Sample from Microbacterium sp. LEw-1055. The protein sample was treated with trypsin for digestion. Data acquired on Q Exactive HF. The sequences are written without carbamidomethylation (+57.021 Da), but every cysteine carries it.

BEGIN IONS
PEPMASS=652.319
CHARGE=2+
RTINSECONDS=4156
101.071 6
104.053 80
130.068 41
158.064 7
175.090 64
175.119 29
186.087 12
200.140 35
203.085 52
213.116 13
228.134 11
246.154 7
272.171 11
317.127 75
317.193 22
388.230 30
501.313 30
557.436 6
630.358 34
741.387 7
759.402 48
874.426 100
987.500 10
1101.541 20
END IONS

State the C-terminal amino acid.
It is arginine (R).

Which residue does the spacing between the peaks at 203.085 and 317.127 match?
The residue mass of asparagine (N) is 114.043, which matches the gap of 114.042.

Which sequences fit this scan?
MANLDEELAAAR
Estimated confidence: confident

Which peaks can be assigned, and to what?
104.053	immonium M
175.090	a2
175.119	y1
186.087	internal AN
200.140	internal NL-CO
203.085	b2
228.134	internal NL
246.154	y2
317.127	b3
317.193	y3
388.230	y4
501.313	y5
630.358	y6
741.387	y7-H2O
759.402	y7
874.426	y8
987.500	y9
1101.541	y10

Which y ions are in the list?
y1, y2, y3, y4, y5, y6, y7, y8, y9 and y10.

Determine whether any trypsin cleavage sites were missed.
None were missed.